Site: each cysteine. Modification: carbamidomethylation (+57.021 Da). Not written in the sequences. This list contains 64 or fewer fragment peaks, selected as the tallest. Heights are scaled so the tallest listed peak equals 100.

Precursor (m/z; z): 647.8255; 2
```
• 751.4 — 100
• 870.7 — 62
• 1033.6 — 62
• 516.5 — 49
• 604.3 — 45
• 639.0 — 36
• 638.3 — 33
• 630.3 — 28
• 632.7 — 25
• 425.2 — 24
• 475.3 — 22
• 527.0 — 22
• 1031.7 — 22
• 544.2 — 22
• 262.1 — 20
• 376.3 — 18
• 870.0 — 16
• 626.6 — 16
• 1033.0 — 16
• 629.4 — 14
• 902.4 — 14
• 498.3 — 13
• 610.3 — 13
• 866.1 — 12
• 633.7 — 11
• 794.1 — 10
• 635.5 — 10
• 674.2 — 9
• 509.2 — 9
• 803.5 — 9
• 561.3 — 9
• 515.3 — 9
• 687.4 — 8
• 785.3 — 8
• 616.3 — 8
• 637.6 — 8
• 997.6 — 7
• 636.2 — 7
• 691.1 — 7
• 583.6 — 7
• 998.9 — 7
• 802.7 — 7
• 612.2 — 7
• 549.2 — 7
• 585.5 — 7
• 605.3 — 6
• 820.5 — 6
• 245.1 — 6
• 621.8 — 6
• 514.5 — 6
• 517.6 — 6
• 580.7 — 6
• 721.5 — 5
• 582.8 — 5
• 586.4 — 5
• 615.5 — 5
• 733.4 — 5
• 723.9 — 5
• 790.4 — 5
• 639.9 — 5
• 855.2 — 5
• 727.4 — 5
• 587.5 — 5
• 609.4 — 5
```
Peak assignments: no ion series assigned
Ranking: unidentified
Observed mass: 1293.636 Da

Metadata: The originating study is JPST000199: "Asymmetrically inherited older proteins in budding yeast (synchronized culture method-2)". The sample was prepared from Saccharomyces cerevisiae. Conditions of this sample: run type: fraction series; material: daughter cells; time: one synchronized cell cycle from virgin G1 cells; fraction: 4. Digestion of the proteins employed trypsin. Tandem mass spectra were obtained on LTQ Orbitrap. Fragment m/z values are accurate only to about 0.5.